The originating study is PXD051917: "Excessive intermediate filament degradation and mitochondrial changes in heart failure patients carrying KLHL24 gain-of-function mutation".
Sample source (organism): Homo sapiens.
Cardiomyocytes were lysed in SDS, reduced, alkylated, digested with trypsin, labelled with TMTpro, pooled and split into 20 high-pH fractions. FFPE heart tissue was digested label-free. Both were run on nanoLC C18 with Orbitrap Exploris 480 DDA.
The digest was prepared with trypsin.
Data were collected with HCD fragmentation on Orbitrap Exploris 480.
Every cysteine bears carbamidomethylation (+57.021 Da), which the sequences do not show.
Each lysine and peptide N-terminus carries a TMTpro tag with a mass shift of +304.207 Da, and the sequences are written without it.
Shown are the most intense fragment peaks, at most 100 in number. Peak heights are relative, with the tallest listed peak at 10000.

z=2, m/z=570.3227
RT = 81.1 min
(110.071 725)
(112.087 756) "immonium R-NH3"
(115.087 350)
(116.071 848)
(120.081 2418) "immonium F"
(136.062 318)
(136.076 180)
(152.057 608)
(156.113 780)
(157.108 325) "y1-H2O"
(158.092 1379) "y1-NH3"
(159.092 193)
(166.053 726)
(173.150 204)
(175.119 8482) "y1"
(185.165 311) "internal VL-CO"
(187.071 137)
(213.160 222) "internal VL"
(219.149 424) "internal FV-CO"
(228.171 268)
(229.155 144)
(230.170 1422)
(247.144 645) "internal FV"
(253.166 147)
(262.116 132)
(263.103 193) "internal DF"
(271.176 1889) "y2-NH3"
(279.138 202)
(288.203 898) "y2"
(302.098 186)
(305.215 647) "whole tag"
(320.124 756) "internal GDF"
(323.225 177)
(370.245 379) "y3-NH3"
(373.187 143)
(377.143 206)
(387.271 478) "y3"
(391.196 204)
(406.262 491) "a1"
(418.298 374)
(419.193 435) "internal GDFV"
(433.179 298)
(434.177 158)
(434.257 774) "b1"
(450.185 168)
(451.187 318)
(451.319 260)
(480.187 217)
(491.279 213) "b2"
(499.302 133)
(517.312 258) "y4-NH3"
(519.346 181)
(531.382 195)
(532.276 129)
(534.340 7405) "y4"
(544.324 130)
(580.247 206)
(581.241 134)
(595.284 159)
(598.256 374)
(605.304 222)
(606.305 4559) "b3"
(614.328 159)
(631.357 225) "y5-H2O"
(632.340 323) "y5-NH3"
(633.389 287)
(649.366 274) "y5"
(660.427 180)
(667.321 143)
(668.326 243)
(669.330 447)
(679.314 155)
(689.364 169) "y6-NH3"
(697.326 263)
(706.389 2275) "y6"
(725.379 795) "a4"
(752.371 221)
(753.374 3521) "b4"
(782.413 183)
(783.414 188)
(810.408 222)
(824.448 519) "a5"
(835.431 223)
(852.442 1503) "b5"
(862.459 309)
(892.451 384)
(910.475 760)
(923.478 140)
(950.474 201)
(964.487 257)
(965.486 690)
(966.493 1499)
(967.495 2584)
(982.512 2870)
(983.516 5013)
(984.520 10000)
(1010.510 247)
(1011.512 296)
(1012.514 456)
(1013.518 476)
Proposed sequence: EGDFVLR
Confidence: 99%
Lower-ranked matches: none
Modifications: only the fixed ones; Calculated monoisotopic mass: 1138.6307 Da; Precursor error: +0.1 ppm; Backbone bonds with an ion: 6 of 6; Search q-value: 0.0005; Organism: Homo sapiens; Precursor neutral mass: 1138.631 Da; Residues whose order the peaks leave open: none